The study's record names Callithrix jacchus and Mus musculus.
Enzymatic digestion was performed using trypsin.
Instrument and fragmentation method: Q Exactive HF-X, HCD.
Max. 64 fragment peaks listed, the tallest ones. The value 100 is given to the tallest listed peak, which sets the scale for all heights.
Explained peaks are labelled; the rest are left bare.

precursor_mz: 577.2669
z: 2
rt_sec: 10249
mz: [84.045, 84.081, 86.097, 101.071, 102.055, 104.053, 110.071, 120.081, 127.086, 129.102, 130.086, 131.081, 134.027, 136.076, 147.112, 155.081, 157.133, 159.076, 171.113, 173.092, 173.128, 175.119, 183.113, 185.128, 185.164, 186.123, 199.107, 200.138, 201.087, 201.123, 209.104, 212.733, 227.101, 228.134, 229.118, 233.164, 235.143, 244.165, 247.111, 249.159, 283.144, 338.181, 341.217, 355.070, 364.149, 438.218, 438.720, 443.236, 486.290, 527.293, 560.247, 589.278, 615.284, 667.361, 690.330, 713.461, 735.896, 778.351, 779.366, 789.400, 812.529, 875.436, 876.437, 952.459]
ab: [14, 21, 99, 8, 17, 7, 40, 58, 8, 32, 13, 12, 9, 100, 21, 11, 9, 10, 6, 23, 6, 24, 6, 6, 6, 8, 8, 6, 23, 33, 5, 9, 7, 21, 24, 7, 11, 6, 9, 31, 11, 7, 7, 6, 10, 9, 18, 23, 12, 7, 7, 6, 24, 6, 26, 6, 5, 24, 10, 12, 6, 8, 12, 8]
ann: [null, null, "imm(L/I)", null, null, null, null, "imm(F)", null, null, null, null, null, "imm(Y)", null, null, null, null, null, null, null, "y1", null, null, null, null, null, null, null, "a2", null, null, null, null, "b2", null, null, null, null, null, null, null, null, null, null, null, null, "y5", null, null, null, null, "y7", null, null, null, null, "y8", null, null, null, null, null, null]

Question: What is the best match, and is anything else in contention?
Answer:
1. DLFYGDGPGGR	very high, 99%

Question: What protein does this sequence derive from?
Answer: Synaptic Ras GTPase activating protein 1 (SYNGAP1, F7INP6, Callithrix jacchus), residues 874 to 884.

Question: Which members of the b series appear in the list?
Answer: b2.